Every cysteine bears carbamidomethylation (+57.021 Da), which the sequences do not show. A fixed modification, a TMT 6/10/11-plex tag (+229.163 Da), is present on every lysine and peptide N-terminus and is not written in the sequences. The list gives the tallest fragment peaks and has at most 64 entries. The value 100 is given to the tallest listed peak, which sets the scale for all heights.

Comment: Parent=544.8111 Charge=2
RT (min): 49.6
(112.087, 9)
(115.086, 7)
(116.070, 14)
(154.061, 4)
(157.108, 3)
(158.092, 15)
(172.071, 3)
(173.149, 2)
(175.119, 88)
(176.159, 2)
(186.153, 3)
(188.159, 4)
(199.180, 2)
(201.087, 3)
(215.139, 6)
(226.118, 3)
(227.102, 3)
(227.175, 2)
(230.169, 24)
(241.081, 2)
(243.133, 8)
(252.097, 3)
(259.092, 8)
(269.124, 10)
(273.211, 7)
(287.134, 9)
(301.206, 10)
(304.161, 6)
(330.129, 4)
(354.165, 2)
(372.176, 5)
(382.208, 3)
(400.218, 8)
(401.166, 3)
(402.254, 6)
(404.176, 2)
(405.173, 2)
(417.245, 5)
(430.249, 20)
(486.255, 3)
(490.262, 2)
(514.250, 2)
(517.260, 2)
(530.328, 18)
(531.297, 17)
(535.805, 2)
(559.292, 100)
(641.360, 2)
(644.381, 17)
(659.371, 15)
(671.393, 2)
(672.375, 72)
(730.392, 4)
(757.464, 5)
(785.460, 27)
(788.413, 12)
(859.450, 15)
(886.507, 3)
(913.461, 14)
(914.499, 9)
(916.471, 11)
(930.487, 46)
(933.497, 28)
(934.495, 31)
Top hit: AEEILER (confidence 70%); AEELIER (confidence 30%)
I/L variants: identical fragment masses.
Precursor neutral mass: 1087.608 Da
Peaks accounted for (top candidate):
175.119 → y1
304.161 → y2
417.245 → y3
530.328 → y4
659.371 → y5
788.413 → y6
301.206 → b1
430.249 → b2
559.292 → b3
672.375 → b4
785.460 → b5
914.499 → b6
157.108 → y1-H2O
158.092 → y1-NH3
287.134 → y2-NH3
400.218 → y3-NH3
641.360 → y5-H2O
273.211 → a1
402.254 → a2
531.297 → a3
644.381 → a4
757.464 → a5
886.507 → a6
535.805 → precursor-H2O++
199.180 → int IL-CO
215.139 → int EI-CO
227.175 → int IL
241.081 → int EE-H2O
243.133 → int EI
259.092 → int EE
354.165 → int EEI-H2O
372.176 → int EEI
112.087 → imm. R-NH3
230.169 → intact tag

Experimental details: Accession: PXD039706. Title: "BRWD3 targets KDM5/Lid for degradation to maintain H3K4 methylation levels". This sample is of Drosophila melanogaster origin. Sample conditions: material: embryos; time: 18-24 h after egg laying; extract: anti-HA immunoprecipitation; mixed conditions: BRWD3-HA IP and Oregon-R control IP, 3 replicates each. The protease used was trypsin. Acquisition: HCD on Orbitrap Fusion.